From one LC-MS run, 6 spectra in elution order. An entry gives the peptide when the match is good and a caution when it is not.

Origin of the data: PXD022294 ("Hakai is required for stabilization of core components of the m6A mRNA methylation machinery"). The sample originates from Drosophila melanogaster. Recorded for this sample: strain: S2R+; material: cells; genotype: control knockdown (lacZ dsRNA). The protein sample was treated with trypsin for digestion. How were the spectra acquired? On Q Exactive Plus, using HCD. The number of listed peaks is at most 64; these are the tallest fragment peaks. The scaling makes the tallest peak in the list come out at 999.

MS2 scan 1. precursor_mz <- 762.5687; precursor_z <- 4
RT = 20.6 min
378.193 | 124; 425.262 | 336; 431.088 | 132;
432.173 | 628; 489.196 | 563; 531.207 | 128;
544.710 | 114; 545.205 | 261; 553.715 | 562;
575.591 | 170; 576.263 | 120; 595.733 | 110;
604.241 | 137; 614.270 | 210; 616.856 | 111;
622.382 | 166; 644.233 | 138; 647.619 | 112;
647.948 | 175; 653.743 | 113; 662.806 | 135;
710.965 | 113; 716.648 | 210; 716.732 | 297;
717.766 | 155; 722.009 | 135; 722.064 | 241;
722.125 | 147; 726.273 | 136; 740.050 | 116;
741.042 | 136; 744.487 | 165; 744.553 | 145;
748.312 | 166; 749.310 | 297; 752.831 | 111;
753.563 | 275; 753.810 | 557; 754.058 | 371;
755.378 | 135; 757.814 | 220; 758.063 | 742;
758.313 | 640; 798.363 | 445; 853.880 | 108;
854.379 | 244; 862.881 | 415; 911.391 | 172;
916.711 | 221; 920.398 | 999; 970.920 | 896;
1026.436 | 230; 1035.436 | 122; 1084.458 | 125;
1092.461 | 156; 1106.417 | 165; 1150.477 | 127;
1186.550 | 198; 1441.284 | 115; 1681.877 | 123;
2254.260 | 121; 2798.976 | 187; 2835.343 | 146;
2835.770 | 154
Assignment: GSHHTNNDNETDEGQSHSTNENTDHIR at M+1 [90%]
Modifications: none; Calculated mass: 3045.2429 Da
Peak annotations:
| m/z | ion |
|---|---|
| 920.398 | y16^2 |
| 970.920 | y17^2 |
| 758.063 | precursor-17^4 |
| 758.313 | precursor-17^4+i |
| 432.173 | b8^2 |
| 489.196 | b9^2 |
| 553.715 | b10^2 |
| 798.363 | y14^2 |
| 862.881 | y15^2 |
| 425.262 | y3 |
| 749.310 | b7+i |
| 545.205 | b10-17^2 |
| 854.379 | y15-18^2+i |
| 1026.436 | y18-18^2 |
| 757.814 | precursor-18^4 |
| 1186.550 | y10 |
| 647.948 | y17^3+i |
| 911.391 | y16-18^2 |
| 575.591 | y15^3 |
| 748.312 | b7 |
| 1106.417 | b10 |
| 1092.461 | y19^2 |
| 717.766 | b13-17^2 |
| 604.241 | b11^2 |
| 726.273 | b13^2 |
| 755.378 | y6 |
| 378.193 | y6^2 |
| 1035.436 | y18^2 |
| 544.710 | b10-18^2 |
| 647.619 | y17^3 |
| 595.733 | b11-17^2 |
| 853.880 | y15-18^2 |

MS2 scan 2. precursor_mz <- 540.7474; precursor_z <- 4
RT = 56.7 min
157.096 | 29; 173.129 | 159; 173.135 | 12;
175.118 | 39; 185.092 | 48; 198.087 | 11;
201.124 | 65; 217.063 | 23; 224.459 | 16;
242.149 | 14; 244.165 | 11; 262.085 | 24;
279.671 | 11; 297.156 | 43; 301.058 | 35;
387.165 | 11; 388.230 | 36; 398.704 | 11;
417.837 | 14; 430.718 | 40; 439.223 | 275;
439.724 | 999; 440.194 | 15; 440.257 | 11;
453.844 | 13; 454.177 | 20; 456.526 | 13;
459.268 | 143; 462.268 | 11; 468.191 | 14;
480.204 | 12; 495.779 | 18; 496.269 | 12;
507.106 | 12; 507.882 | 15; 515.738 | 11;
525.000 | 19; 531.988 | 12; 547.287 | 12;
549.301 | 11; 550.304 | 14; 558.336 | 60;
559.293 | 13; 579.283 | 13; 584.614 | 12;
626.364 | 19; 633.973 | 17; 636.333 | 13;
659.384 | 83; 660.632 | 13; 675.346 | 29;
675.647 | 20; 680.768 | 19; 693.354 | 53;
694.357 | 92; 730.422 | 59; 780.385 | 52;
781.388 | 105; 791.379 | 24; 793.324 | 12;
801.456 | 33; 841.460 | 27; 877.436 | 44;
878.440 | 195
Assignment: M[Oxidation]NFSHGSHEYH[Oxidation]AATVANVR [55%] or M[Oxidation]NFSHGSH[Oxidation]EYHAATVANVR [10%] or M[Oxidation]NFSH[Oxidation]GSHEYHAATVANVR [10%] or something else [25%]
The doubt is over which residue is modified.
Peak annotations (best match):
| m/z | ion |
|---|---|
| 459.268 | y4 |
| 659.384 | y6 |
| 558.336 | y5 |
| 730.422 | y7 |
| 175.118 | y1 |
| 388.230 | y3 |
| 801.456 | y8 |
| 262.085 | b2 |
| 454.177 | b11^3+i |
| 559.293 | y10^2 |
| 453.844 | b11^3 |
| 584.614 | y16^3 |
| 279.671 | y5^2 |
| 198.087 | b2-64 |

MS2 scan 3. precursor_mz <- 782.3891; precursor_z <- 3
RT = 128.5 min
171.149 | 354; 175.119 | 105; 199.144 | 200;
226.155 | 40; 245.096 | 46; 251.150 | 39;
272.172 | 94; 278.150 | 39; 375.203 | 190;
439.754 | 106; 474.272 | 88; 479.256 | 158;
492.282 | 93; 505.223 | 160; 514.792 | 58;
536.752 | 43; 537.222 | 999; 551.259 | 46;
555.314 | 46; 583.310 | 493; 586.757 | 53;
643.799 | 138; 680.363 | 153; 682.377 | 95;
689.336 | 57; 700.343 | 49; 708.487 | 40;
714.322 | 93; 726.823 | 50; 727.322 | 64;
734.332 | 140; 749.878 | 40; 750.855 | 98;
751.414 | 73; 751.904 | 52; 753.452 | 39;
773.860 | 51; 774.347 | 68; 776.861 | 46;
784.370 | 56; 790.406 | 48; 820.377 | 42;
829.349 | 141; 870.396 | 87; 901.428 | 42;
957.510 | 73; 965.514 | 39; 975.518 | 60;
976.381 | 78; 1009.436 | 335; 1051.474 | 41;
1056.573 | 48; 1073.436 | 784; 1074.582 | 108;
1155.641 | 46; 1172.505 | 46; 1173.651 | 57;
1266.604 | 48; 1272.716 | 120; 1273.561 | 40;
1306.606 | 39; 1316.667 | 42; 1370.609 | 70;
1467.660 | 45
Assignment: VVPKEEVPPPTVPM[Oxidation]DYSW[Dioxidation]AR [80%] or something else [20%]
Peak annotations:
| m/z | ion |
|---|---|
| 537.222 | y8^2 |
| 1073.436 | y8 |
| 583.310 | PKEEV internal |
| 171.149 | a2 |
| 1009.436 | y8-64 |
| 199.144 | b2 |
| 505.223 | y8-64^2 |
| 680.363 | PKEEVP internal |
| 829.349 | y6 |
| 734.332 | y12^2 |
| 1272.716 | b12 |
| 439.754 | b8^2 |
| 175.119 | y1 |
| 682.377 | b6 |
| 714.322 | y5 |
| 492.282 | PPPTV internal |
| 976.381 | y7 |
| 1370.609 | y11 |
| 774.347 | y13-17^2 |
| 1173.651 | b11 |
| 586.757 | y9^2 |
| 773.860 | y13-18^2 |
| 551.259 | y4 |
| 1172.505 | y9 |
| 1155.641 | b11-18 |
| 245.096 | PM[Oxidation] internal |
| 1467.660 | y12 |
| 226.155 | PK internal |
| 1273.561 | y10 |
| 1306.606 | y11-64 |

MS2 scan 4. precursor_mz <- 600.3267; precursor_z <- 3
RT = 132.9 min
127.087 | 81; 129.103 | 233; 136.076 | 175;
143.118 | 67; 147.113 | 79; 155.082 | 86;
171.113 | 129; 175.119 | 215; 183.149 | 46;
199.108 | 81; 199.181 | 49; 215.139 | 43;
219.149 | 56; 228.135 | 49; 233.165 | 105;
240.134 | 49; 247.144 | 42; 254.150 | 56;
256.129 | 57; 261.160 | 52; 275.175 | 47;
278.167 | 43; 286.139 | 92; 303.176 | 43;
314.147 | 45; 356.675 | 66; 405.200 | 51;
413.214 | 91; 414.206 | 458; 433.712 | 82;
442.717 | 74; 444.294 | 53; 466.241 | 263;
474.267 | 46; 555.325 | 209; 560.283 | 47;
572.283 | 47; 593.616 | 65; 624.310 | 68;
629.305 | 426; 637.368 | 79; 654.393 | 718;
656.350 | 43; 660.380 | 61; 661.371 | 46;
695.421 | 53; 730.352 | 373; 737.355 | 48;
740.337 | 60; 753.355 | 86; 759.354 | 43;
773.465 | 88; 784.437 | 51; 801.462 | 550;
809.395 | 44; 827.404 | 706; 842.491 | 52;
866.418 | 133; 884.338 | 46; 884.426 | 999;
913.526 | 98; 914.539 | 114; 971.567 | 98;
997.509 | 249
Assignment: KINAQVFLGPTYYQR at M+1 [99%]
Modifications: none; Calculated mass: 1796.9574 Da
Peak annotations:
| m/z | ion |
|---|---|
| 884.426 | y7 |
| 654.393 | b6 |
| 827.404 | y6 |
| 801.462 | b7 |
| 414.206 | y6^2 |
| 629.305 | y4 |
| 730.352 | y5 |
| 466.241 | y3 |
| 997.509 | y8 |
| 175.119 | y1 |
| 555.325 | b5 |
| 136.076 | immonium Y |
| 866.418 | y7-18 |
| 171.113 | LG internal |
| 914.539 | b8 |
| 233.165 | FL-28 internal |
| 971.567 | b9 |
| 413.214 | NAQV internal |
| 773.465 | a7 |
| 155.082 | GP internal |
| 433.712 | y7-18^2 |
| 199.108 | PT internal |
| 127.087 | GP-28 internal |
| 637.368 | b6-17 |
| 442.717 | y7^2 |
| 143.118 | LG-28 internal |
| 356.675 | y5-18^2 |
| 256.129 | GPT internal |
| 219.149 | VF-28 internal |
| 261.160 | FL internal |
| 784.437 | b7-17 |
| 405.200 | y6-18^2 |
| 228.135 | IN internal |
| 314.147 | NAQ internal |
| 809.395 | y6-18 |
| 278.167 | b5^2 |
| 303.176 | y2 |
| 247.144 | VF internal |

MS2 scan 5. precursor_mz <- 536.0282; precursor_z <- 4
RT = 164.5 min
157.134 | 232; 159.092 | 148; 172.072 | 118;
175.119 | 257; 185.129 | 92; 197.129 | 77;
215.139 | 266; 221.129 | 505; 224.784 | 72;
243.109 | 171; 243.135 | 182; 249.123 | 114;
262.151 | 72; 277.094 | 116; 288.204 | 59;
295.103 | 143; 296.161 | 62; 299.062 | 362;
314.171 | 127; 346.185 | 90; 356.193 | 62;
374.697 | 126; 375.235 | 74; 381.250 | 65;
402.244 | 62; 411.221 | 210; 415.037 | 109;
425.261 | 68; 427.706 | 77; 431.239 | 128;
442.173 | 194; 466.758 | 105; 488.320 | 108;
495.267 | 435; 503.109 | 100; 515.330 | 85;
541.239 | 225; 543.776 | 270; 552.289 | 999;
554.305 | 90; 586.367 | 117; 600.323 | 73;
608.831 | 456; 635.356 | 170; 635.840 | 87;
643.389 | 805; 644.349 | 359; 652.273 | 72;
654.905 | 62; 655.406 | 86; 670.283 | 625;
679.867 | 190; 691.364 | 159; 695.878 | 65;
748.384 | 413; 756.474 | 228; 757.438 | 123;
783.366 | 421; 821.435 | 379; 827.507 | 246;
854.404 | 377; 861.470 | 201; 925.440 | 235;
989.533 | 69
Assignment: [Acetyl]-DHFVELAAINGALGHEHIR [75%] or something else [25%]
Peak annotations:
| m/z | ion |
|---|---|
| 552.289 | y10^2 |
| 670.283 | b5 |
| 608.831 | y11^2 |
| 495.267 | y9^2 |
| 783.366 | b6 |
| 748.384 | y6 |
| 854.404 | b7 |
| 644.349 | y12^2 |
| 543.776 | y10-17^2 |
| 215.139 | EL-28 internal |
| 175.119 | y1 |
| 925.440 | b8 |
| 157.134 | LA-28 internal |
| 541.239 | b4 |
| 861.470 | y7 |
| 442.173 | b3 |
| 679.867 | y13^2 |
| 243.135 | EL internal |
| 243.109 | NGA internal |
| 691.364 | y5 |
| 295.103 | b2 |
| 431.239 | y7^2 |
| 314.171 | ELA internal |
| 374.697 | y6^2 |
| 172.072 | NG internal |
| 277.094 | b2-18 |
| 466.758 | y8^2 |
| 185.129 | LA internal |
| 554.305 | y4 |
| 346.185 | y5^2 |
| 635.840 | y12-17^2 |
| 427.706 | b7^2 |
| 600.323 | y11-17^2 |
| 652.273 | b5-18 |
| 989.533 | y9 |
| 425.261 | y3 |
| 356.193 | AING internal |
| 296.161 | ELA-18 internal |
| 288.204 | y2 |

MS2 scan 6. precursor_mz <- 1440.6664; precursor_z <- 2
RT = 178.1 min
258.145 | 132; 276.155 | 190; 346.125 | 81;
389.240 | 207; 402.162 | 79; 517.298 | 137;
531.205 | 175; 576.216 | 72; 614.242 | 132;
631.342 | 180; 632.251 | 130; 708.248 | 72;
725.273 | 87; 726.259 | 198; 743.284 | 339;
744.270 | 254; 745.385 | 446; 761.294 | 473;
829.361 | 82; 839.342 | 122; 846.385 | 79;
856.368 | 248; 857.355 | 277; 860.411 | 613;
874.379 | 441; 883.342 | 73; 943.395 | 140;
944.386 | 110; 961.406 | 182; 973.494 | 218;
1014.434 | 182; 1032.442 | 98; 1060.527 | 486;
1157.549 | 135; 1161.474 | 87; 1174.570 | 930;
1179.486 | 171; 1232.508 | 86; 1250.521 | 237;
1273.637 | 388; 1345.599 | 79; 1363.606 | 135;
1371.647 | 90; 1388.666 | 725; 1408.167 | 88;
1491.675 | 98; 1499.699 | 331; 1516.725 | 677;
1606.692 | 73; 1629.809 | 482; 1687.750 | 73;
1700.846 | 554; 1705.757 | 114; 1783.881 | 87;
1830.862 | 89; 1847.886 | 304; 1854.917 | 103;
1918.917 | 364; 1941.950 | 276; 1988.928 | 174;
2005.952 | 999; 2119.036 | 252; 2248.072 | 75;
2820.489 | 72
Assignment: NATDETEISAM[Oxidation]ALQDVNSLDNNQIEK at M+1 [98%]
Modifications: oxidation on M11; Calculated mass: 2878.3138 Da
Peak annotations:
| m/z | ion |
|---|---|
| 2005.952 | y18 |
| 1174.570 | y10 |
| 1388.666 | y12 |
| 1516.725 | y13 |
| 860.411 | y7 |
| 1700.846 | y15 |
| 1060.527 | y9 |
| 1629.809 | y14 |
| 761.294 | b7 |
| 745.385 | y6 |
| 874.379 | b8 |
| 1273.637 | y11 |
| 1918.917 | y17 |
| 743.284 | b7-18 |
| 1499.699 | y13-17 |
| 1847.886 | y16 |
| 857.355 | b8-17 |
| 1941.950 | y18-64 |
| 744.270 | b7-17 |
| 2119.036 | y19 |
| 856.368 | b8-18 |
| 1250.521 | b12 |
| 973.494 | y8 |
| 389.240 | y3 |
| 276.155 | y2 |
| 961.406 | b9 |
| 1014.434 | b10-18 |
| 631.342 | y5 |
| 531.205 | b5 |
| 1988.928 | y18-17 |
| 1179.486 | b11 |
| 943.395 | b9-18 |
| 517.298 | y4 |
| 1363.606 | b13 |
| 1157.549 | y10-17 |
| 614.242 | b6-18 |
| 258.145 | y2-18 |
| 632.251 | b6 |
| 1705.757 | b16 |
| 944.386 | b9-17 |
| 1854.917 | y17-64 |
| 1491.675 | b14 |
| 1032.442 | b10 |
| 1371.647 | y12-17 |
| 1830.862 | y16-17 |
| 1408.167 | precursor-64^2 |
| 1783.881 | y16-64 |
| 1161.474 | b11-18 |
| 1232.508 | b12-18 |
| 346.125 | TDE internal |
| 846.385 | a8 |
| 1345.599 | b13-18 |
| 402.162 | b4 |
| 2248.072 | y20 |
| 1606.692 | b15 |
| 1687.750 | b16-18 |